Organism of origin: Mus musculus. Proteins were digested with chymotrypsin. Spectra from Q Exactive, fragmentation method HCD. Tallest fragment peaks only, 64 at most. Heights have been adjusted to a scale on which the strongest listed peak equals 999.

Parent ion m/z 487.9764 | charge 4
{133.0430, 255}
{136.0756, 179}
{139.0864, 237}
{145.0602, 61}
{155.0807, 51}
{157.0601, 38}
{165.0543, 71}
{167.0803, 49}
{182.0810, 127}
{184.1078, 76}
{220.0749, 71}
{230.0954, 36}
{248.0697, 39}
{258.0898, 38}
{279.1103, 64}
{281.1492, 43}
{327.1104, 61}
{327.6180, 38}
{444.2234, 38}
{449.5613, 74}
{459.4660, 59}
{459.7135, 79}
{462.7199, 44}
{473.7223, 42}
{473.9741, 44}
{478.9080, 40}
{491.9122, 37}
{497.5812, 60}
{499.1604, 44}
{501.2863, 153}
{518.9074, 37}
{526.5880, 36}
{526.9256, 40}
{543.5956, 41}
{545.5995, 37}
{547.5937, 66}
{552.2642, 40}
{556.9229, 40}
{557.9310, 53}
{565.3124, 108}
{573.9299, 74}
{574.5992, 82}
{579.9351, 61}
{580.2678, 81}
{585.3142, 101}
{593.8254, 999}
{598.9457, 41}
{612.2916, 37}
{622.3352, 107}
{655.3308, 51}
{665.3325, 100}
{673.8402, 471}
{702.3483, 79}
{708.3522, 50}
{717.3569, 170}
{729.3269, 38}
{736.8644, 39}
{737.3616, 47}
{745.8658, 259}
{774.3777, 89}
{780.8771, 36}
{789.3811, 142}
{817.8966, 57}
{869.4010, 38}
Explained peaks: immonium C(cam) at 133.0430, immonium Y at 136.0756, int SG at 145.0602, y1 at 182.0810, a2 at 184.1078, int C[Carbamidomethyl]S-28 at 220.0749, int PC[Carbamidomethyl]-28 at 230.0954, int C[Carbamidomethyl]S at 248.0697, int PC[Carbamidomethyl] at 258.0898, y2 at 281.1492, y11(3+) at 449.5613, y16(4+) at 459.4660, y16(4+) M+1 at 459.7135, y13(3+) at 497.5812, y8(2+) at 501.2863, y14(3+) at 526.5880, y14(3+) M+1 at 526.9256, b15(3+) at 556.9229, y9(2+) at 565.3124, y15(3+) at 579.9351, y15(3+) M+1 at 580.2678, y10-17(2+) at 585.3142, y10(2+) at 593.8254, y16(3+) at 612.2916, y11-17(2+) at 665.3325, y11(2+) at 673.8402, y12-18(2+) at 708.3522, y12(2+) at 717.3569, y13-18(2+) at 736.8644, y13-17(2+) at 737.3616, y13(2+) at 745.8658, y14-17(2+) at 780.8771, y14(2+) at 789.3811, y15(2+) at 869.4010
Sequence: [Carbamidomethyl]-GPC[Carbamidomethyl]SGSC[Carbamidomethyl]GQGRTIRHVY, fair
Precursor neutral mass: 1947.876 Da